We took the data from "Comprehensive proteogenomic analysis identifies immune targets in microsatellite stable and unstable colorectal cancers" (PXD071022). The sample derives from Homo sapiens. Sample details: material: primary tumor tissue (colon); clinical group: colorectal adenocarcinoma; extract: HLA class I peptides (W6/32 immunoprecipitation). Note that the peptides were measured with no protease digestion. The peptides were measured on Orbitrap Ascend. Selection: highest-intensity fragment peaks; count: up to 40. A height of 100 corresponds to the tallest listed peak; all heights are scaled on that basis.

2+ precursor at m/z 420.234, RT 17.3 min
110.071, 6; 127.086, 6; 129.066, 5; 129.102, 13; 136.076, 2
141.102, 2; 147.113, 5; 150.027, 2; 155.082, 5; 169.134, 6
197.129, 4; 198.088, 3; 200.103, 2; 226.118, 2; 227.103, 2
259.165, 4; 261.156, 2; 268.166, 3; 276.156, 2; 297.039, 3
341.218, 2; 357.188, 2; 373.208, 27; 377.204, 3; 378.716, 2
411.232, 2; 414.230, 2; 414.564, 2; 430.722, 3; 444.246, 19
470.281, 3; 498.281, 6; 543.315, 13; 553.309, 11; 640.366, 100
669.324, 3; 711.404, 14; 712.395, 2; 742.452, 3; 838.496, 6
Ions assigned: 147.113 [y1+ +K]; 276.156 [y2+ +E]; 373.208 [y3+ +P]; 444.246 [y4+ +A]; 543.315 [y5+ +V]; 640.366 [y6+ +P]; 711.404 [y7+ +A]; 129.066 [b2+ +GA]; 200.103 [b3+ +A]; 129.102 [y1-H2O+]; 411.232 [prec-H2O++]; 169.134 [int. PV-CO]; 197.129 [int. PV]; 227.103 [int. PE]; 268.166 [int. APV]
Best hit: GAAPVAPEK
ID confidence: 0.99
Chemical formula: C37H62N10O12
Intensity explained: 72%
Bond coverage: 7 of 8
Source protein: Rho guanine nucleotide exchange factor 2 (ARHGEF2, Q92974)
Residues whose order the peaks leave open: G1-A2